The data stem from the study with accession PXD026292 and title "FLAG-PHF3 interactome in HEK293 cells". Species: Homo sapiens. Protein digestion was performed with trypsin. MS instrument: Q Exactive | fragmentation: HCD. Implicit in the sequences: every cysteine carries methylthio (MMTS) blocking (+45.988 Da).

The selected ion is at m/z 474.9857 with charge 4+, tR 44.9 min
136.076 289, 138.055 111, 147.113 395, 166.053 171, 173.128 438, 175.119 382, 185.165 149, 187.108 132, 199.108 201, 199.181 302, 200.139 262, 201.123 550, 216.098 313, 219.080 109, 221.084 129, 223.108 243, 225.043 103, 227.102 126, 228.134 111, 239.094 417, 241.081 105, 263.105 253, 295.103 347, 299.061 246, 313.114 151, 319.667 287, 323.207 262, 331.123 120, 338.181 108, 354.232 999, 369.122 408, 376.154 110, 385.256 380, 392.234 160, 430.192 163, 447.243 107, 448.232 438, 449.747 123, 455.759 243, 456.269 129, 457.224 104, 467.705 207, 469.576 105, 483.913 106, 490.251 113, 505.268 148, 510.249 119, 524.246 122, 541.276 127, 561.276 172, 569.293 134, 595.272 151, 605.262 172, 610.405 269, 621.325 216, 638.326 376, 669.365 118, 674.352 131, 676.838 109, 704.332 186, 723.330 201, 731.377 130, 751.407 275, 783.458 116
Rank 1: NTDVPESQQN(+0.98)FHRPVK
ID confidence: 80%
Not ruled out: another sequence or form (20%)
Observed mass: 1895.914 Da
Peak identities: y1 at 147.113, b2 at 216.098, b3-H2O at 313.114, b3 at 331.123, y6^2 at 392.234, b4 at 430.192, y7^2 at 449.747, y8-NH3^2 at 505.268, y14^3 at 561.276, y9-NH3^2 at 569.293, y10^2 at 621.325, y11-H2O^2 at 676.838, y6 at 783.458